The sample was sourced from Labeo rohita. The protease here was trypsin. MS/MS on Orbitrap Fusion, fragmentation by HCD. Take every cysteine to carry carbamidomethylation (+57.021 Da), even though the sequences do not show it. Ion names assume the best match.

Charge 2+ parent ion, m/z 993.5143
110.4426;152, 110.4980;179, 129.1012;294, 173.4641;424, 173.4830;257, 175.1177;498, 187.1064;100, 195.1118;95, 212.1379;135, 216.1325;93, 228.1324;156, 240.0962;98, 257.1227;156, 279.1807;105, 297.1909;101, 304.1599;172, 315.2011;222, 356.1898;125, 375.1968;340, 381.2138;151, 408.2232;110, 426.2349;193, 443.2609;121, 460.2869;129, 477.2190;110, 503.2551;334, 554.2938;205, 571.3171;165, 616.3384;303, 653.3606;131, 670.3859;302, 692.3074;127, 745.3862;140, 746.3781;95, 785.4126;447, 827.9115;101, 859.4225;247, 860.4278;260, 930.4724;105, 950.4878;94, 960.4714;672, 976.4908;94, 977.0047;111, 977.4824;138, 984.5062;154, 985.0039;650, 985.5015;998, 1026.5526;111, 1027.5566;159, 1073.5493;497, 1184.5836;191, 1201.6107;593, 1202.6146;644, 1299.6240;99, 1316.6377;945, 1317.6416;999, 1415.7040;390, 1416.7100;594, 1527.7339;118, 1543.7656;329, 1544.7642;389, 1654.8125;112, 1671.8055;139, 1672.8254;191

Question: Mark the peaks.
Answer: 175.1177 -> y1 | 187.1064 -> internal SV | 216.1325 -> b2 | 228.1324 -> internal VQ | 257.1227 -> internal QQ | 297.1909 -> b3-H2O | 304.1599 -> y2 | 315.2011 -> b3 | 356.1898 -> internal VQQ | 375.1968 -> y3 | 426.2349 -> b4-NH3 | 443.2609 -> b4 | 503.2551 -> y4 | 554.2938 -> b5-NH3 | 571.3171 -> b5 | 616.3384 -> y5 | 653.3606 -> b6-NH3 | 670.3859 -> b6 | 745.3862 -> y6 | 785.4126 -> b7 | 859.4225 -> y7 | 860.4278 -> y7 iso1 | 960.4714 -> y8 | 984.5062 -> p-H2O++ | 985.0039 -> p-NH3++ | 985.5015 -> p-NH3++ iso1 | 1026.5526 -> b9 | 1073.5493 -> y9 | 1184.5836 -> y10-NH3 | 1201.6107 -> y10 | 1202.6146 -> y10 iso1 | 1316.6377 -> y11 | 1317.6416 -> y11 iso1 | 1415.7040 -> y12 | 1416.7100 -> y12 iso1 | 1543.7656 -> y13 | 1544.7642 -> y13 iso1

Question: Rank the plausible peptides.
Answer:
#1 KSVQQVDQLTNELQAER - 0.99

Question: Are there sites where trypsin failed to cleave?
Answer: The missed-cleavage count is 1, with no cut after K1.